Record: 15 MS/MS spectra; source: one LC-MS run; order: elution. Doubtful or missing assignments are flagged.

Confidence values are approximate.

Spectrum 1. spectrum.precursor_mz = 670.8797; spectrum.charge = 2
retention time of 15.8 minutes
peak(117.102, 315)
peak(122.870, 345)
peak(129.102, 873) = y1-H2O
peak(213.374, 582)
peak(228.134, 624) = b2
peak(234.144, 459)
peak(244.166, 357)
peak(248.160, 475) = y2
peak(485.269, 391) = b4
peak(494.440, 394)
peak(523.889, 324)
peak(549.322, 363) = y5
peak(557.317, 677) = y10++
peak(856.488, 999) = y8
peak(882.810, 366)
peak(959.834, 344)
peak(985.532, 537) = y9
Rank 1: VQKEHGISLTTK
Probability: 90%
Alternatives: none

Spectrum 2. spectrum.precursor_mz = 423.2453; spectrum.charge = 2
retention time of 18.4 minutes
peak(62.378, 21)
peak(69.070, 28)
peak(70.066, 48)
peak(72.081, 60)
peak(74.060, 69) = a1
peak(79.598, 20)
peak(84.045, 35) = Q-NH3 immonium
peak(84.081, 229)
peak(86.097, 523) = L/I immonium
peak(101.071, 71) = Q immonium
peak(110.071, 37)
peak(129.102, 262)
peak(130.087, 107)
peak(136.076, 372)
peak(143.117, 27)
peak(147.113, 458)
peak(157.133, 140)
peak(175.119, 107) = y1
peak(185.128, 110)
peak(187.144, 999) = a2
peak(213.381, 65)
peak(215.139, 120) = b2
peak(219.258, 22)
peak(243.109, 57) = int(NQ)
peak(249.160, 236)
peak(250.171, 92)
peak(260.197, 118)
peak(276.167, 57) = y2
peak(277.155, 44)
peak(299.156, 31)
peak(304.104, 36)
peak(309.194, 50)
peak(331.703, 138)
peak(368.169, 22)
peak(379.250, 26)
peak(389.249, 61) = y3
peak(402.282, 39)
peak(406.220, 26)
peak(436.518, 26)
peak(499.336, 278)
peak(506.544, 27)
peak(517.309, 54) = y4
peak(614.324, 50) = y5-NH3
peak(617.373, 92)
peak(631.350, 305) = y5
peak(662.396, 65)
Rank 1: TINQITR
Probability: 85%
Alternatives: none

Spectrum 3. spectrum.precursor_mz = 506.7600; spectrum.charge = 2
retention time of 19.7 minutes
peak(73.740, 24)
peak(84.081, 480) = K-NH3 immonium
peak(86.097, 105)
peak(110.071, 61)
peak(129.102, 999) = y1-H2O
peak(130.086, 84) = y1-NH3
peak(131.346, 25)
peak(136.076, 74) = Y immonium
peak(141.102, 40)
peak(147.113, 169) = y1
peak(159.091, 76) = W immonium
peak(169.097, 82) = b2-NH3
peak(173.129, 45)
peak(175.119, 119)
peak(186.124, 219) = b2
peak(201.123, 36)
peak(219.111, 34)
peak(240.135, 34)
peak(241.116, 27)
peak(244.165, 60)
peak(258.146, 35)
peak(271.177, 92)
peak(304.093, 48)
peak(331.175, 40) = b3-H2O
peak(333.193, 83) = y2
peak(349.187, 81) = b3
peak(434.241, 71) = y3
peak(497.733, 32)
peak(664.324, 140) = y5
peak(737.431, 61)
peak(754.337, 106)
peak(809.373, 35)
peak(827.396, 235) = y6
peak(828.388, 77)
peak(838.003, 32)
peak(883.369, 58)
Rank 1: GKYTETWK
Probability: 90%
Alternatives: none

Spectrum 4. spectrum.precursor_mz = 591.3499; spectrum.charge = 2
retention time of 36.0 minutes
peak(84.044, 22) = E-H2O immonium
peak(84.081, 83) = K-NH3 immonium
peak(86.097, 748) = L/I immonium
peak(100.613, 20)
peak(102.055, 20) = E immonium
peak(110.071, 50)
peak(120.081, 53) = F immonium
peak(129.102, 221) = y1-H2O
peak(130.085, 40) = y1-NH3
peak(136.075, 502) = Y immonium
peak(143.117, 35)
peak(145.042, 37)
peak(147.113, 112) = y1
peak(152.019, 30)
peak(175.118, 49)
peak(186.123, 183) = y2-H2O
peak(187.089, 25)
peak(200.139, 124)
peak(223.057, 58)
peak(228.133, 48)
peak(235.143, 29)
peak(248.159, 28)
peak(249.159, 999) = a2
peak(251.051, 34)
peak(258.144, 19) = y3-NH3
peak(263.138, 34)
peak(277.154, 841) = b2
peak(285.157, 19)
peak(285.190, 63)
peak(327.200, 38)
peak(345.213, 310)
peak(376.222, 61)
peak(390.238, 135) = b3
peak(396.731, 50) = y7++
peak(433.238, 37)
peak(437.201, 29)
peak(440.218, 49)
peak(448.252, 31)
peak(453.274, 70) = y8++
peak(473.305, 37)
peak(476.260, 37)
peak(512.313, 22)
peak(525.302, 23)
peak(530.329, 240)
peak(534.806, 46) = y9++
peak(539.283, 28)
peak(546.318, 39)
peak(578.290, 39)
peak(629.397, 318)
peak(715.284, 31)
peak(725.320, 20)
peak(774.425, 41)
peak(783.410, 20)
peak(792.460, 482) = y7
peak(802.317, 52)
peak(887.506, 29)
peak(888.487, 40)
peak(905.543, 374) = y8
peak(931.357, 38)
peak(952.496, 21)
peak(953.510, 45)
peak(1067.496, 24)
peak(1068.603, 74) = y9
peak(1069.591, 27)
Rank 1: IYILKEFAGK
Probability: 50%
Alternatives: none

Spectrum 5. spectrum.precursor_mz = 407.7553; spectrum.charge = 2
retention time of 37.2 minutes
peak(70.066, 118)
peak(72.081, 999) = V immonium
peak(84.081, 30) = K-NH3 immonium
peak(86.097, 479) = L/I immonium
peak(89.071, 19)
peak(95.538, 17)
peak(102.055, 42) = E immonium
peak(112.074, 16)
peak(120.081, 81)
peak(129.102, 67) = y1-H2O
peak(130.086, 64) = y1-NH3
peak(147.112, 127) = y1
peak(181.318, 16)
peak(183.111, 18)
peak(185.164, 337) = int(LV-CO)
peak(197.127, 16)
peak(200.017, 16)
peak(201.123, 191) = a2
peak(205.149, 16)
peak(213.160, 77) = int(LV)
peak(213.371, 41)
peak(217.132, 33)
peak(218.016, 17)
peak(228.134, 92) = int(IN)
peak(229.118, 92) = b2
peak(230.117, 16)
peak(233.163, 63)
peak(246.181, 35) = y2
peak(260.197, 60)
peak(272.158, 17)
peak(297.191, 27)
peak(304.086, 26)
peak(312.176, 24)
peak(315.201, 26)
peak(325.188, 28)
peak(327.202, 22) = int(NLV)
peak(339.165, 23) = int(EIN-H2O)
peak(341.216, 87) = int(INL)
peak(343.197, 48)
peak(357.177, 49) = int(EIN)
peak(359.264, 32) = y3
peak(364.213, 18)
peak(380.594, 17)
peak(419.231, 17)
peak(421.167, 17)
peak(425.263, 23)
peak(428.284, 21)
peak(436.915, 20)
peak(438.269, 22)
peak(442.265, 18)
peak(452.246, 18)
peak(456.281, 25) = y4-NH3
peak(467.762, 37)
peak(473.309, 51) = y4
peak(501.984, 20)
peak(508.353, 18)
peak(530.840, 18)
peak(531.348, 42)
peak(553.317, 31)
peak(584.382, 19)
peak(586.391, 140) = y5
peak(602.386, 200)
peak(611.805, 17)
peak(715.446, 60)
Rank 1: VEINLVK
Probability: 95%
Alternatives: none

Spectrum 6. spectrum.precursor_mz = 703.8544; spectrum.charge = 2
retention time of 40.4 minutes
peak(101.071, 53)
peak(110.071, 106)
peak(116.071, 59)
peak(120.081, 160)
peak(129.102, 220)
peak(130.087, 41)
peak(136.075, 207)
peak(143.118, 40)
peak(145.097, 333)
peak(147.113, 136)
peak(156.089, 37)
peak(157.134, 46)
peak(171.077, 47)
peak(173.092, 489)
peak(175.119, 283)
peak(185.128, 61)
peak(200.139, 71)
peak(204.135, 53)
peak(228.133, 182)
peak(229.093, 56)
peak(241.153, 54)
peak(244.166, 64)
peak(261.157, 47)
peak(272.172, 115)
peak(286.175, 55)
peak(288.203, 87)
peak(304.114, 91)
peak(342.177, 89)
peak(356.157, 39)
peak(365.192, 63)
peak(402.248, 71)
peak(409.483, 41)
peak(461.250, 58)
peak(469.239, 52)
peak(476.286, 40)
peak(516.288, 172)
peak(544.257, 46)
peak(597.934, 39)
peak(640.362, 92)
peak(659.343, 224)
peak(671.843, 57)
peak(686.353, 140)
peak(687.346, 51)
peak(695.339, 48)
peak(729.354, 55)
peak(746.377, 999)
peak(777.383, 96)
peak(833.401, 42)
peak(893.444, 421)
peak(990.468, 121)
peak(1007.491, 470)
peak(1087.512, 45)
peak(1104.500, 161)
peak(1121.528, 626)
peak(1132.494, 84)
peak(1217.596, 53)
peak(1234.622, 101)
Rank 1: no peptide assigned

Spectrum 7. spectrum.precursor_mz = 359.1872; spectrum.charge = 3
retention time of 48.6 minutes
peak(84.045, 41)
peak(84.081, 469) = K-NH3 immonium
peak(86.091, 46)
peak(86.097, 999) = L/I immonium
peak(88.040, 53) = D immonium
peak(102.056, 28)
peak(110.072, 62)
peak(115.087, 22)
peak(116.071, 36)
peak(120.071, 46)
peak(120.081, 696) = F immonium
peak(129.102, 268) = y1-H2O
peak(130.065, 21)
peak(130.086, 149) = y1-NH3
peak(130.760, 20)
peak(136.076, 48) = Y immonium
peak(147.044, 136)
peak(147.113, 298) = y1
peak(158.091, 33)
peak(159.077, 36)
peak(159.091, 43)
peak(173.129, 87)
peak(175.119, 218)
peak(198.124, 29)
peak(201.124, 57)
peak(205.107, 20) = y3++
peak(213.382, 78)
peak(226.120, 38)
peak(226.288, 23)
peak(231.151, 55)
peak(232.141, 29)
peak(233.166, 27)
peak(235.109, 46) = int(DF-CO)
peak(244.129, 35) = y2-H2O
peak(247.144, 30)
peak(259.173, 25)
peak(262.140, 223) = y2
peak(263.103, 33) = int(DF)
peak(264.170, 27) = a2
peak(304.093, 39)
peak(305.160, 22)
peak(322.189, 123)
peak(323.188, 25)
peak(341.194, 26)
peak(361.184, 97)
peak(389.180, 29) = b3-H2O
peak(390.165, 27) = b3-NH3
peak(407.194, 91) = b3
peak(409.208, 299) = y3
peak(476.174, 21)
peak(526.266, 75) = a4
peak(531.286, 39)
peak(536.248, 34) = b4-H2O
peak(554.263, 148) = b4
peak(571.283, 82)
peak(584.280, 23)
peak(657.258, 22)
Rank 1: KYDFIFDK
Probability: 85%
Alternatives: none

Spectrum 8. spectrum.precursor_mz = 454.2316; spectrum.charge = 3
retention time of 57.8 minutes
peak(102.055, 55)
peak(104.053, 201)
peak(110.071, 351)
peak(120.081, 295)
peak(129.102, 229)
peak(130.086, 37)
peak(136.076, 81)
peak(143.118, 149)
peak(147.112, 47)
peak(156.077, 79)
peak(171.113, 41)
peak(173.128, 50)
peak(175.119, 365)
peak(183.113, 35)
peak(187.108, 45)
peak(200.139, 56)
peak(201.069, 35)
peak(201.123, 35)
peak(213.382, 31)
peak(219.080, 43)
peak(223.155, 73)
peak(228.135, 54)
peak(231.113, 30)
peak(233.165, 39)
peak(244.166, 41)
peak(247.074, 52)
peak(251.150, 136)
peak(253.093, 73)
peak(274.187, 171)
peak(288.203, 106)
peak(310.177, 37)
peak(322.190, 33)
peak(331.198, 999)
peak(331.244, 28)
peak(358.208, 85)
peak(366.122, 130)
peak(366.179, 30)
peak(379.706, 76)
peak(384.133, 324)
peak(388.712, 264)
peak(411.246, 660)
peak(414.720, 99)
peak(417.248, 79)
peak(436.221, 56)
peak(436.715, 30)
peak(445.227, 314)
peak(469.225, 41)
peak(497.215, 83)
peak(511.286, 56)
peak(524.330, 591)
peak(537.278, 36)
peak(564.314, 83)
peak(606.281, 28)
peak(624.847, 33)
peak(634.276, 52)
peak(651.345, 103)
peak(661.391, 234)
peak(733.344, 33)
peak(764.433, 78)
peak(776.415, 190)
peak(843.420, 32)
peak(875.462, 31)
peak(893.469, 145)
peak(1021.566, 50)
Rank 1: no confident match

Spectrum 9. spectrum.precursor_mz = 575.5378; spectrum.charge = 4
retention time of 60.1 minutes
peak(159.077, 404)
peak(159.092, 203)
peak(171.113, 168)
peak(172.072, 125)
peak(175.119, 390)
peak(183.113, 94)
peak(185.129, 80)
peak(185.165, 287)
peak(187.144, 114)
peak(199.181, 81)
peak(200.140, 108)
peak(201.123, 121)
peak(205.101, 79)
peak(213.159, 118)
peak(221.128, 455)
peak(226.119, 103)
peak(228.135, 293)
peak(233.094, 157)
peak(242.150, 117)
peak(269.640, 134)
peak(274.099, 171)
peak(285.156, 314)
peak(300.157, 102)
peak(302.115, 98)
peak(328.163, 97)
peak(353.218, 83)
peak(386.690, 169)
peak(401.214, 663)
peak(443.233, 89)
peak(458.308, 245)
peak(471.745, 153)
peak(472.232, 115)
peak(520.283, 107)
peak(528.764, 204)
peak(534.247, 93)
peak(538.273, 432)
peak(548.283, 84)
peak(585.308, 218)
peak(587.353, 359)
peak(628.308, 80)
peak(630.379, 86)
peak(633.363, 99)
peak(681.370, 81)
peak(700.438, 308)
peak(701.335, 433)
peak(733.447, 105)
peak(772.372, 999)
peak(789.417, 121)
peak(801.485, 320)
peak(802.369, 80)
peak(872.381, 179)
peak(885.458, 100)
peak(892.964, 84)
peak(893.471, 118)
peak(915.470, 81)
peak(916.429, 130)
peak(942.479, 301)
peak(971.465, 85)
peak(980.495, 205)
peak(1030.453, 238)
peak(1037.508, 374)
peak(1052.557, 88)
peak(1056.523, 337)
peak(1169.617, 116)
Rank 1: none found

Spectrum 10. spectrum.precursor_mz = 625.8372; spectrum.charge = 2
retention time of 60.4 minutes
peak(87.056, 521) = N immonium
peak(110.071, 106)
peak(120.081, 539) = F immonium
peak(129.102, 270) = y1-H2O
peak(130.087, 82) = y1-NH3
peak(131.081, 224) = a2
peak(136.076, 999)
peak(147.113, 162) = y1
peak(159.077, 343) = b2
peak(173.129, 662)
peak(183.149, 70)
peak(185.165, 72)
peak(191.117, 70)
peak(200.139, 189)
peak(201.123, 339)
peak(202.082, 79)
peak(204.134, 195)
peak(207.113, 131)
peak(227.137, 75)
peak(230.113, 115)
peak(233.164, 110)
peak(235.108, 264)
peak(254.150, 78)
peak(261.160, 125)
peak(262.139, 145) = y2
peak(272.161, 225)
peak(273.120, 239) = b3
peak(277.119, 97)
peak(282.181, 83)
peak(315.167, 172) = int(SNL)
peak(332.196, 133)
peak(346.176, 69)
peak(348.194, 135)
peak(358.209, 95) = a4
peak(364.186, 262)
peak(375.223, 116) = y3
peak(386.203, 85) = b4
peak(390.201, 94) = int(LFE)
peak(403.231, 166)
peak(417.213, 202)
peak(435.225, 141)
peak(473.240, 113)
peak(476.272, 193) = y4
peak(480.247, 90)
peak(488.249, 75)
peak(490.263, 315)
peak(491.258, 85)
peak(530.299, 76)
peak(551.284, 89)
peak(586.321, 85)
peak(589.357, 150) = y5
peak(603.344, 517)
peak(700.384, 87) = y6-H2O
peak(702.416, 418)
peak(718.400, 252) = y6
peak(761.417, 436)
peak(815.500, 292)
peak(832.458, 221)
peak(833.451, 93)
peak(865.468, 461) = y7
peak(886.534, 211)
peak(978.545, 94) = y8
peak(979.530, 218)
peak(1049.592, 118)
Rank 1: ASNLFEITIDK
Probability: 99%
Alternatives: none
Looks chimeric with: SLYALVLSAQGK [z=2] - 201.12 (b2); 204.13 (y2); 332.20 (y3); 364.19 (b3); 403.23 (y4); 435.23 (b4); 490.26 (y5); 603.34 (y6); 702.42 (y7); 815.50 (y8); 886.53 (y9)

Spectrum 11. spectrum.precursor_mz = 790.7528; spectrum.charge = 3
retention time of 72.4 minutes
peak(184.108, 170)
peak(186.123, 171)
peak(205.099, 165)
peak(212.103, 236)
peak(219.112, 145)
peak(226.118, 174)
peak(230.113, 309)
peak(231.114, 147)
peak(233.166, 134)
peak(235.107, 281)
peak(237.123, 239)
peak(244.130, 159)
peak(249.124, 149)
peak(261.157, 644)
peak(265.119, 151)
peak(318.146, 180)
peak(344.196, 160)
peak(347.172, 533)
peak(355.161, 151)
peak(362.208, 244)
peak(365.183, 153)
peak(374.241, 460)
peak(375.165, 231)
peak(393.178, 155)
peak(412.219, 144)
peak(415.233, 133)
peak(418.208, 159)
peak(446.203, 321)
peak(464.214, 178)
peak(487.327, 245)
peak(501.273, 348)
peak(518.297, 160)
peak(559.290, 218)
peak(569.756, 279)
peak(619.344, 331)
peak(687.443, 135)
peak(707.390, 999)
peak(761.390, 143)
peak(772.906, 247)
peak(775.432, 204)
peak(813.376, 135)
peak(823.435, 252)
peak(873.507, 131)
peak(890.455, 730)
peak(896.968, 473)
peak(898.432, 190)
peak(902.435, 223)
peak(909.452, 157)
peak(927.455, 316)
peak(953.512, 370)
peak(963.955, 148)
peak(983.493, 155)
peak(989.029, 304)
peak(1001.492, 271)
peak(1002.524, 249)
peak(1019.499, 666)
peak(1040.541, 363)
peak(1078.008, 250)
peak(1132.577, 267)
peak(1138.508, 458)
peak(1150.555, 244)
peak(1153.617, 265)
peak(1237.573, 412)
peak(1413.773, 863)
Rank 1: no confident match

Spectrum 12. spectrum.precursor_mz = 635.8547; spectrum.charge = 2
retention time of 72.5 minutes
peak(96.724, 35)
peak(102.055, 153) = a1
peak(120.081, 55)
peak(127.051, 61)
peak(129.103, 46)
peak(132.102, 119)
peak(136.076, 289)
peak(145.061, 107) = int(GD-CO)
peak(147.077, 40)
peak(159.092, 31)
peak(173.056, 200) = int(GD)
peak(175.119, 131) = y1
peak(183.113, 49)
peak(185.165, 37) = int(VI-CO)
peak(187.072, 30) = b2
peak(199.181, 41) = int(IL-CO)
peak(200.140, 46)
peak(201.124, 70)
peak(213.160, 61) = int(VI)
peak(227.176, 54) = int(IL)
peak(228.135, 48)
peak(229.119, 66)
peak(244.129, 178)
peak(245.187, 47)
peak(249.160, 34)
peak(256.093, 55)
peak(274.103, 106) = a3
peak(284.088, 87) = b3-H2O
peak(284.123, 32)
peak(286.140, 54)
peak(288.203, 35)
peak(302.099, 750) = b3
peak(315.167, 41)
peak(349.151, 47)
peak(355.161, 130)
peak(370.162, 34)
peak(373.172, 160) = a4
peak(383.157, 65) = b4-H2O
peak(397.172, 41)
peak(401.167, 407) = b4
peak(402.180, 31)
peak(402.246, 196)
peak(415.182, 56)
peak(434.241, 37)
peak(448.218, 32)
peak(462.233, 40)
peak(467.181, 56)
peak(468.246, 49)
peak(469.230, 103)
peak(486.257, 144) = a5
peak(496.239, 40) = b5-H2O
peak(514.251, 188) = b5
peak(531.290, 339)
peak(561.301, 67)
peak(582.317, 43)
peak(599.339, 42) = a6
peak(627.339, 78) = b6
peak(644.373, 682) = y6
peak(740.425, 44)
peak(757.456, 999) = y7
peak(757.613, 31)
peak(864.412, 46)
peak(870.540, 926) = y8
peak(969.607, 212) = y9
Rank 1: EGDVILAVNGKR
Probability: 75%
Alternatives: none

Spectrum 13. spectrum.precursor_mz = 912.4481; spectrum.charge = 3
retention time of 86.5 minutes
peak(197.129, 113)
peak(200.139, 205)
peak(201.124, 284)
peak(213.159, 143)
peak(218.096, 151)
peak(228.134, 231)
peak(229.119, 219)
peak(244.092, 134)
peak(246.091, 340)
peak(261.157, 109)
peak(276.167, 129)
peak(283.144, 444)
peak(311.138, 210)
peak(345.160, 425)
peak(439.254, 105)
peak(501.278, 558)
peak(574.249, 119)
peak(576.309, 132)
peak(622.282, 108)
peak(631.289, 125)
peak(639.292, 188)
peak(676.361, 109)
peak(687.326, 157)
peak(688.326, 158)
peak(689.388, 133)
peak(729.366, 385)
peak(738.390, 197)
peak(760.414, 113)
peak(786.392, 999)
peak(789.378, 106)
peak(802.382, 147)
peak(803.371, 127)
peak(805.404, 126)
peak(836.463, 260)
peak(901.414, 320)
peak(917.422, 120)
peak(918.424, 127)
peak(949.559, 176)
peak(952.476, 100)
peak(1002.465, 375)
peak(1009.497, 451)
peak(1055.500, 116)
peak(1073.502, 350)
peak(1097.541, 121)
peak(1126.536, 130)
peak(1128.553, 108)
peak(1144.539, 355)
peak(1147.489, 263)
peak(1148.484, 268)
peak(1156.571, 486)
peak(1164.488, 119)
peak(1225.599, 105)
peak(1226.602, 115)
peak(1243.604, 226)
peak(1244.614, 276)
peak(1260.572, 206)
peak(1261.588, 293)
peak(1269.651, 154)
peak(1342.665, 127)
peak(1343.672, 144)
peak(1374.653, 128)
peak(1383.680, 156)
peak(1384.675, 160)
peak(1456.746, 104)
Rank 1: unidentified

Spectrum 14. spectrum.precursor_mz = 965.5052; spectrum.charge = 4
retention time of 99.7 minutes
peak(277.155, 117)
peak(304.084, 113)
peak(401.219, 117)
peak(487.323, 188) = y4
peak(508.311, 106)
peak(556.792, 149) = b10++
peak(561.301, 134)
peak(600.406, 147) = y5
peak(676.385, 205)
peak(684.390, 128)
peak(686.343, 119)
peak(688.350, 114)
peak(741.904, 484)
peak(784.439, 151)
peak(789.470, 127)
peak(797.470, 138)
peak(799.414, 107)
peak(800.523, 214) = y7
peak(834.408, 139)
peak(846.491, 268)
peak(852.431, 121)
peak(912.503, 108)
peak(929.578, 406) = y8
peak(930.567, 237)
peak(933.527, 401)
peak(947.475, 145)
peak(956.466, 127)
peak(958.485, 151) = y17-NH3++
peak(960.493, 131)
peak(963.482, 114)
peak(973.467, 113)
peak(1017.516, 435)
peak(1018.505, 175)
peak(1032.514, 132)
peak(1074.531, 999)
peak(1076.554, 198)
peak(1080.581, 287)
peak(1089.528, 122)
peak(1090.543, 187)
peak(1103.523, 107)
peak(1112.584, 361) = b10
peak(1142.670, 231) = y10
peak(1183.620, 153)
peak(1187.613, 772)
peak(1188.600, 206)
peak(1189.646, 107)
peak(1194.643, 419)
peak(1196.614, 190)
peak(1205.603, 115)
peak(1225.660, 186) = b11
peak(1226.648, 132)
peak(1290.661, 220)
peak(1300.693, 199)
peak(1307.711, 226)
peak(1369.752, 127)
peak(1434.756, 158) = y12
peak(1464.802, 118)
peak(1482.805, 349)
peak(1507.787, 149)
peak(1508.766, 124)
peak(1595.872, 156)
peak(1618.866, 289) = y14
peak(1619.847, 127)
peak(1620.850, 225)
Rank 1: LGIDLKDIDEIASSVSGNVQADPSYENVESIINILK
Probability: 85%
Alternatives: none
Looks chimeric with: ITIIENILDKVDDLIIGGGMTYTFIK [z=3] - 508.31 (y4); 684.39 (b6); 797.47 (b7); 1074.53 (y10); 1187.61 (y11); 1300.69 (y12); 1482.81 (b13)

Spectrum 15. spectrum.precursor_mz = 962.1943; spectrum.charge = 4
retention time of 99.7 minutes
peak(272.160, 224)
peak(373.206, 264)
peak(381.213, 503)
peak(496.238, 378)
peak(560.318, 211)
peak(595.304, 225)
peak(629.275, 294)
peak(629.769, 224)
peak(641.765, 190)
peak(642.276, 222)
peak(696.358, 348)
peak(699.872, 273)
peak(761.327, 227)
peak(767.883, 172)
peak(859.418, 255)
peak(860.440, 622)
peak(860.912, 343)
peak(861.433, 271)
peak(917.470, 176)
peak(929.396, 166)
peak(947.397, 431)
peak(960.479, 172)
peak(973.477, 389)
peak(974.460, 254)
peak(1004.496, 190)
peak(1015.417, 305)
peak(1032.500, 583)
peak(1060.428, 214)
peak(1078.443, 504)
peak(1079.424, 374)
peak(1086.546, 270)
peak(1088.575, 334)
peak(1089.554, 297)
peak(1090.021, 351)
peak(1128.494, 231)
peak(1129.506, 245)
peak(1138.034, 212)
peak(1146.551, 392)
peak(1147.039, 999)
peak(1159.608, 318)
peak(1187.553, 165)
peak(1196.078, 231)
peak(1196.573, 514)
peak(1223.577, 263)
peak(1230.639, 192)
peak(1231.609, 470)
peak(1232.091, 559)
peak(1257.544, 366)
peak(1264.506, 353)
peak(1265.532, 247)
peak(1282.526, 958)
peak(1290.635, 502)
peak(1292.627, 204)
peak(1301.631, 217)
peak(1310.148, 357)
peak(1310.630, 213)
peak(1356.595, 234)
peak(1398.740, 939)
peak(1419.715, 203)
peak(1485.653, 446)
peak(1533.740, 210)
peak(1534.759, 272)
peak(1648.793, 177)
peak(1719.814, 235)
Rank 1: unidentified

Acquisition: Sample from Maribacter sp. MAR_2009_72. The study asks how particle-associated Maribacter strains degrade laminarin without a canonical polysaccharide utilization locus. Maribacter sp. MAR_2009_72 was grown on limiting casamino acids alone or with added laminarin, glucose or galactose, in triplicate cultures, and whole-cell proteomes were compared. Sample details: strain: MAR_2009_72 (DSM 29384); material: cells; medium: HaHa_100V with 0.3 g/L casamino acids; treatment: galactose; dose: 2 g/L; time: harvest at OD600 0.25. Proteolytic enzyme: trypsin. Data were collected with HCD fragmentation on Q Exactive HF.